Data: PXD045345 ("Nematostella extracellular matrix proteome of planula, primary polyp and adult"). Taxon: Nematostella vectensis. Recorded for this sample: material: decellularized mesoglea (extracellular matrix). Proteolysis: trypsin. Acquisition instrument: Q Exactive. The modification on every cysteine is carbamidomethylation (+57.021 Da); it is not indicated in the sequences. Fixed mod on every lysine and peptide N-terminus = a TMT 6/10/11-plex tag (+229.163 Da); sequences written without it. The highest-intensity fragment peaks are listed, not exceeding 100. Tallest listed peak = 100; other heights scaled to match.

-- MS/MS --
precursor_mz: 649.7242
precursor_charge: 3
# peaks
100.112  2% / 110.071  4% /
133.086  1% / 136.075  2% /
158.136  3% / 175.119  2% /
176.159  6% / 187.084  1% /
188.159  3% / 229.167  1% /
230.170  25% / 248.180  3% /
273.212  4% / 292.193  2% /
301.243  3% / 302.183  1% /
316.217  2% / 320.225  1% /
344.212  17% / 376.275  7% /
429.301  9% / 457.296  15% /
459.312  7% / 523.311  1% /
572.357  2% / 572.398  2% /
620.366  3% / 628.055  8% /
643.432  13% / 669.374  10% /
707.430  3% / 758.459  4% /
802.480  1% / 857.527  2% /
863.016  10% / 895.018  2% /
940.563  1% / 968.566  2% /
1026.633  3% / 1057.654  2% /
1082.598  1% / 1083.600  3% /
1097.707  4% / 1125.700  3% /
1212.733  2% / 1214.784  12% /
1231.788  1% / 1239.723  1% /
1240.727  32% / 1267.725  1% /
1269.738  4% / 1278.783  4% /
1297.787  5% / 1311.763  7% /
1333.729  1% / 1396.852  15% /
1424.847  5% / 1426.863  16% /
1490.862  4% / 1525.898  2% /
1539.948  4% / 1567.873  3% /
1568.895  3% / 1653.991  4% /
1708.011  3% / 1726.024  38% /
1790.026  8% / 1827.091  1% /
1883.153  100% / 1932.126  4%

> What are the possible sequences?
NIPDKVDAIM[Oxidation]K
Assignment confidence: 0.99

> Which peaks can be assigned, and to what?
y1+ = 376.275 | y2+ = 523.311 | y4+ = 707.430 | y7+ = 1278.783 | y9+ = 1490.862 | y10++ = 802.480 | b1+ = 344.212 | b2+ = 457.296 | b4+ = 669.374 | b5+ = 1026.633 | b6+ = 1125.700 | b7+ = 1240.727 | b8+ = 1311.763 | b9+ = 1424.847 | y2-CH4SO+ = 459.312 | y3-CH4SO+ = 572.398 | y4-CH4SO+ = 643.432 | y5-CH4SO+ = 758.459 | y6-CH4SO+ = 857.527 | y7-CH4SO+ = 1214.784 | y9-CH4SO+ = 1426.863 | y10-CH4SO+ = 1539.948 | a1+ = 316.217 | a2+ = 429.301 | a6+ = 1097.707 | a7+ = 1212.733 | a9+ = 1396.852 | internal-DKV = 572.357 | cleaved tag = 230.170

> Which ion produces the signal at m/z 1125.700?
m/z 1125.700 is assigned as b6+, that is, the first 6 residues (NIPDKV), charge 1+.

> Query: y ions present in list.
y1, y2, y4, y7, y9 and y10.

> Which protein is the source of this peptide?
Peptidase metallopeptidase domain-containing protein (NEMVEDRAFT_v1g83189, A7RJ22), residues 404 to 414.

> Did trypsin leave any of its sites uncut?
Uncut after K5; total 1.